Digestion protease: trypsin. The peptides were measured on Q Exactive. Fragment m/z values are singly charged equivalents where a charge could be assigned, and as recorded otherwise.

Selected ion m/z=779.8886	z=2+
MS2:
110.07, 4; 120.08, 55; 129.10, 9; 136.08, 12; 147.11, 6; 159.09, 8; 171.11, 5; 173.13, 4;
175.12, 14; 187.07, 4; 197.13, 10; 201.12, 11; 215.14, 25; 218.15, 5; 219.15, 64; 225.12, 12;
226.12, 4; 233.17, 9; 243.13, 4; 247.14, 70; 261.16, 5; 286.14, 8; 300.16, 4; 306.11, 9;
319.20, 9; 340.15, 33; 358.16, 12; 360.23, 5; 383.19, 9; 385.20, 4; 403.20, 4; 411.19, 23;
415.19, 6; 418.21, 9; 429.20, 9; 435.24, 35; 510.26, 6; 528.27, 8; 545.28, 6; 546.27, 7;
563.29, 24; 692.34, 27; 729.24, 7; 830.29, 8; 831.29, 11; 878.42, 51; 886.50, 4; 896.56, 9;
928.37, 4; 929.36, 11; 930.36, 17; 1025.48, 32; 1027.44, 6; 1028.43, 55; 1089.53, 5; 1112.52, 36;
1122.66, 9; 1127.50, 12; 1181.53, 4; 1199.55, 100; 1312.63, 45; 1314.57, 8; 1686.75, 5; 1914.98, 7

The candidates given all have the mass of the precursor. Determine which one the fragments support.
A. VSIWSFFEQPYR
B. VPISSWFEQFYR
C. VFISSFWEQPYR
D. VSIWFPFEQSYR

Option C. Tally of matched b and y ions: 4 for A, 2 for B, 11 for C and 1 for D.

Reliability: 99%
Assigned peaks:
1199.55: y9
247.14: b2
219.15: a2
120.08: immonium F
878.42: y6
1312.63: y10
1112.52: y8
435.24: y3
1025.48: y7
692.34: y5
563.29: y4
175.12: y1
136.08: immonium Y
201.12: int. IS
233.17: int. FI-CO
418.21: y3-NH3
159.09: immonium W
546.27: y4-NH3
545.28: y4-H2O
360.23: b3
261.16: int. FI
173.13: int. IS-CO